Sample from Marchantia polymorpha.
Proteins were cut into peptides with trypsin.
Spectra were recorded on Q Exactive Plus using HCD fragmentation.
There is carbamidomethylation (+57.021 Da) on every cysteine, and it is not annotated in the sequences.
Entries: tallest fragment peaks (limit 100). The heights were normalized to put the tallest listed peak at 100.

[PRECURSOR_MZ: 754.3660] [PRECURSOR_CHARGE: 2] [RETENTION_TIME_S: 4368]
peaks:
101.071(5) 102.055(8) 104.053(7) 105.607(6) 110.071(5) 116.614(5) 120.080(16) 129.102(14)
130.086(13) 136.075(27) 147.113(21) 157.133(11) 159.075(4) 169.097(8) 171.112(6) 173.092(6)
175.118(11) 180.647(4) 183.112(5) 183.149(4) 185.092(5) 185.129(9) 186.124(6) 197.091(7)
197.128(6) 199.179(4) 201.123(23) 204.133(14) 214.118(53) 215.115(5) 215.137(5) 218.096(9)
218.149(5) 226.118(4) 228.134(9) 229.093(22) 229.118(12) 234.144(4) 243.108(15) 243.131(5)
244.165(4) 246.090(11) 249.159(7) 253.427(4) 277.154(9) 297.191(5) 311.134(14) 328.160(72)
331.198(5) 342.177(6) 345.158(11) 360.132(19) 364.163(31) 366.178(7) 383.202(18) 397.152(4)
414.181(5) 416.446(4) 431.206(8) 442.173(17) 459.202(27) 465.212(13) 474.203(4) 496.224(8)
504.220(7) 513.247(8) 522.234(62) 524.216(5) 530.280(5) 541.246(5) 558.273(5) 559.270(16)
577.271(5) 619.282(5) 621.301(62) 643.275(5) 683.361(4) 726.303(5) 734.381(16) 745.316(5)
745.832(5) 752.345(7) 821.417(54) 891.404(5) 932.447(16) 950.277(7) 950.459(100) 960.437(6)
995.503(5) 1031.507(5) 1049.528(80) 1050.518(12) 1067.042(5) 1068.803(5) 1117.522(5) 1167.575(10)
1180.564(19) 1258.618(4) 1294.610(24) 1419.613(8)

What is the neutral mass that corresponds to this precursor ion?
1506.717 Da, which is the difference m/z − 1.00728 multiplied by 2.

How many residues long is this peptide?
14 residues long.

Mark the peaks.
- 102.06: imm. E
- 104.05: imm. M
- 129.10: y(1)-18
- 130.09: y(1)-17
- 147.11: y(1)
- 159.08: internal GT
- 183.11: internal SI-18
- 186.12: a(2)
- 197.09: b(2)-17
- 201.12: internal SI
- 204.13: y(2)
- 214.12: b(2)
- 218.10: internal NM-28
- 229.09: internal NN
- 229.12: internal VE
- 246.09: internal NM
- 311.13: b(3)-17
- 328.16: b(3)
- 345.16: internal NMV
- 360.13: internal NNM
- 364.16: y(3)
- 431.21: a(4)
- 442.17: b(4)-17
- 459.20: b(4)
- 465.21: y(4)
- 474.20: internal NMVE
- 504.22: y(5)-18
- 522.23: y(5)
- 541.25: b(5)-17
- 558.27: b(5)
- 621.30: y(6)
- 734.38: y(7)
- 821.42: y(8)
- 932.45: y(9)-18
- 950.46: y(9)
- 1031.51: y(10)-18
- 1049.53: y(10)
- 1180.56: y(11)
- 1294.61: y(12)

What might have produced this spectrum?
#1 VNNMVESIVGTCGK (confident, 99%)